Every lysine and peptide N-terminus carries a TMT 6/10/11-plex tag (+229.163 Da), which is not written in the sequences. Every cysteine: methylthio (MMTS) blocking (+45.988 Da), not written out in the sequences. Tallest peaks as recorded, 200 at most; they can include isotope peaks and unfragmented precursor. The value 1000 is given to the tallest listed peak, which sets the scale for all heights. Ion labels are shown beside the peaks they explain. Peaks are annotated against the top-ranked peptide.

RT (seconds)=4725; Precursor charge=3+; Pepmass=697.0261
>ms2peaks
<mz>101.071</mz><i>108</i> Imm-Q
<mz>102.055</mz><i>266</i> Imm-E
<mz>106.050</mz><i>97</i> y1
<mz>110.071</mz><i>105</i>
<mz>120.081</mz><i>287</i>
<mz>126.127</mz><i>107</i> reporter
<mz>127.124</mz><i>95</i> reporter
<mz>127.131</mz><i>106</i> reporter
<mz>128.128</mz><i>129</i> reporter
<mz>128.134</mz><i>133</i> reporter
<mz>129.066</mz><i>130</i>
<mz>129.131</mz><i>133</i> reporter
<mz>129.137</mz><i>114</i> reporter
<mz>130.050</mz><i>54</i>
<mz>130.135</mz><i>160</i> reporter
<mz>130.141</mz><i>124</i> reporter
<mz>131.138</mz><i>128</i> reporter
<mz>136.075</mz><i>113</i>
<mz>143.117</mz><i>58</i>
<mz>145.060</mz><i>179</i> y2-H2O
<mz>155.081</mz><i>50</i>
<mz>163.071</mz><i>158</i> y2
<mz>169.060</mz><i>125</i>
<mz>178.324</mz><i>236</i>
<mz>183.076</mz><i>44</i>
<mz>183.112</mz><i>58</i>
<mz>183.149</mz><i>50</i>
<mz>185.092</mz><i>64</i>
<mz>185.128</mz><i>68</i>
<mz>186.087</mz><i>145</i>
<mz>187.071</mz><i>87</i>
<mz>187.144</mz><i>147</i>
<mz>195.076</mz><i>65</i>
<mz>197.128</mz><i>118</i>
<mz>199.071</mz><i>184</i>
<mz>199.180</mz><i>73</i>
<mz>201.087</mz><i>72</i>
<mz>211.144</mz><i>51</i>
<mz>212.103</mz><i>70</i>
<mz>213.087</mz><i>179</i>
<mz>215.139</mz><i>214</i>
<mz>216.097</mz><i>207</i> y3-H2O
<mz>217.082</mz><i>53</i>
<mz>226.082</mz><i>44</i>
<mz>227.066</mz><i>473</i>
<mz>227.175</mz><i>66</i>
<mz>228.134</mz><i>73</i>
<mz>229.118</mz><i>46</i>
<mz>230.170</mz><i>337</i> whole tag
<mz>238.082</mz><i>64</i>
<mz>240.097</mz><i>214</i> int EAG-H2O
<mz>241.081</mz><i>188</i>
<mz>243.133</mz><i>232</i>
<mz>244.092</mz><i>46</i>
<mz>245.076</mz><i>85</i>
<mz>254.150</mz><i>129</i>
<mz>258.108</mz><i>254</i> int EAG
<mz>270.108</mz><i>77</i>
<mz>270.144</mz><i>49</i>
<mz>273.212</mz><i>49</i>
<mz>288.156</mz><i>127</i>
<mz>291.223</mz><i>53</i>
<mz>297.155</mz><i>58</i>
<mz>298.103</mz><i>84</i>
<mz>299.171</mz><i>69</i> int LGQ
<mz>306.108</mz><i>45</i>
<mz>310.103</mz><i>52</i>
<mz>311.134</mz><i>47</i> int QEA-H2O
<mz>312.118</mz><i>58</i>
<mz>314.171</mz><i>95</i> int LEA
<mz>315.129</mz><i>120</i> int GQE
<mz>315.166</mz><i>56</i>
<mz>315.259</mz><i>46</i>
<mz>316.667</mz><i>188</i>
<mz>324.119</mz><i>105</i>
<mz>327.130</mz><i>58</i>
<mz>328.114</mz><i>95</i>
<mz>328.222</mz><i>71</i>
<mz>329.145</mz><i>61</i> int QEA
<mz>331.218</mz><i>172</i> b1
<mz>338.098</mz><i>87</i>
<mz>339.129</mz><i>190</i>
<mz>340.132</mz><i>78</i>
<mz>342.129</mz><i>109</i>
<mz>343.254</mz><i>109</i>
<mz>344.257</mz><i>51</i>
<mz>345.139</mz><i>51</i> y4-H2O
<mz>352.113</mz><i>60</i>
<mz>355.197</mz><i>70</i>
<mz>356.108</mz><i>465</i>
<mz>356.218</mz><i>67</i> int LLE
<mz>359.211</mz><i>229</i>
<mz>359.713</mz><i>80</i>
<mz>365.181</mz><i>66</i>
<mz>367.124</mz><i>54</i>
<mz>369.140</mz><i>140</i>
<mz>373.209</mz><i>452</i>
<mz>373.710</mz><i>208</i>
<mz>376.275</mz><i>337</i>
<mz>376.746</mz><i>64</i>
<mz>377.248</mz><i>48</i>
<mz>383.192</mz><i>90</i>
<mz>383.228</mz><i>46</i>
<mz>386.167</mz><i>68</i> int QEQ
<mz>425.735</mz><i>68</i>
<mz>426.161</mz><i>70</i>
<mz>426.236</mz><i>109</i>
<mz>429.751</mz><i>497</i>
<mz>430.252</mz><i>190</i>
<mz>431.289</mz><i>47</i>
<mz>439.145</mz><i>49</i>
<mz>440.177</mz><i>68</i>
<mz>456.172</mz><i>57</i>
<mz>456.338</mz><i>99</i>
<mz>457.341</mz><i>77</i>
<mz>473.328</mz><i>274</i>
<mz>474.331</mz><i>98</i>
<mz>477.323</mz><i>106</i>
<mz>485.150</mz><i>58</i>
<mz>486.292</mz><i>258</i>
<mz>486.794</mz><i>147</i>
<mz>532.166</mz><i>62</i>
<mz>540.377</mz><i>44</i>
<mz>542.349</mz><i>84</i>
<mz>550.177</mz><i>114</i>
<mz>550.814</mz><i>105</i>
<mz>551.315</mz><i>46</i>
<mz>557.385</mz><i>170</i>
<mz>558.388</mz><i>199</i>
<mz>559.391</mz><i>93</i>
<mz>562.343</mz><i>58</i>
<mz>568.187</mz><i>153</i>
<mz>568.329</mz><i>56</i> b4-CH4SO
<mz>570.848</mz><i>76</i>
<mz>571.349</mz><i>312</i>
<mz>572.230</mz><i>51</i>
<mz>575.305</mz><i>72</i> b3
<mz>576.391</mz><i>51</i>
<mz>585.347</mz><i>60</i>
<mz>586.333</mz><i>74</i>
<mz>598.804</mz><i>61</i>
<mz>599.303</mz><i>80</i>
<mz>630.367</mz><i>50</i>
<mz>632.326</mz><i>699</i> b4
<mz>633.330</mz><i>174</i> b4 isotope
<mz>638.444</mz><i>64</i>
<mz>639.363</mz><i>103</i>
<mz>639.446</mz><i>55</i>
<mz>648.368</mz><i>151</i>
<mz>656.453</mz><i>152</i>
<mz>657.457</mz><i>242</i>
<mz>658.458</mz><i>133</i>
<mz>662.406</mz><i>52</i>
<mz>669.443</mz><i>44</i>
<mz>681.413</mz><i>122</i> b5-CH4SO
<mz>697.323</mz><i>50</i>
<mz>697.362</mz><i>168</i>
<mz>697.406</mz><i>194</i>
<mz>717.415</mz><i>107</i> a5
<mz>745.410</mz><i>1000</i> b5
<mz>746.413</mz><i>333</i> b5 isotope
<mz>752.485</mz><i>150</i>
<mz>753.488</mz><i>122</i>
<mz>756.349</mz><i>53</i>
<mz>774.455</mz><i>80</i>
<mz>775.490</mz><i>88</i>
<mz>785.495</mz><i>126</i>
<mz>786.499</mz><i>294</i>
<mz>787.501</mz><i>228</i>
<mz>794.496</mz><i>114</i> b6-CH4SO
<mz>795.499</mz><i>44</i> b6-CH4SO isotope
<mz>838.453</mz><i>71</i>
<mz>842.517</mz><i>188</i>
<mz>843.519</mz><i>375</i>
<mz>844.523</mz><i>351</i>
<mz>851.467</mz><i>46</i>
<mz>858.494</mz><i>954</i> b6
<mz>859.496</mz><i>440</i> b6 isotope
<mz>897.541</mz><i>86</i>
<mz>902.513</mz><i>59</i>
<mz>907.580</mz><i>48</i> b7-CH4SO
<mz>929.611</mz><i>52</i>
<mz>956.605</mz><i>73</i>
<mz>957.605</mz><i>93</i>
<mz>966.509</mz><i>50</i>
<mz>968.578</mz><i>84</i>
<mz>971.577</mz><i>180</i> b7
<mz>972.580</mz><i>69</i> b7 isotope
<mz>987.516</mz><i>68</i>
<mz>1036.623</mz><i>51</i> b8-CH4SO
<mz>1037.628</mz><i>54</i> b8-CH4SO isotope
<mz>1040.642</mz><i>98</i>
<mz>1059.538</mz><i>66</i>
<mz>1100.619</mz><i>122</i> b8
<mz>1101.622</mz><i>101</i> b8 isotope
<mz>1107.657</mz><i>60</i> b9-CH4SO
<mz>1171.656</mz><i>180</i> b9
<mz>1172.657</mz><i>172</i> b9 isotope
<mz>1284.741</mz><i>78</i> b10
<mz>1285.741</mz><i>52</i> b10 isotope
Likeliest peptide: TPM(ox)GLLLEALGQEQEAGS (0.99)
Precursor mass error: -2.3 ppm; Bond coverage: 11 of 17; Observed mass: 2088.056 Da; Residues the ladder does not order: P2-M3, G11-A16

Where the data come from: Taxon: Mus musculus. The sample: strain: C57BL/6J; material: quadriceps muscle; extract: TiO2 phosphopeptide enrichment (acetyl-lysine flow-through); sex: female; mixed groups: young, aged, aged + Corylin, pooled reference. Digestion was done with trypsin. Source instrument: Orbitrap Fusion Lumos.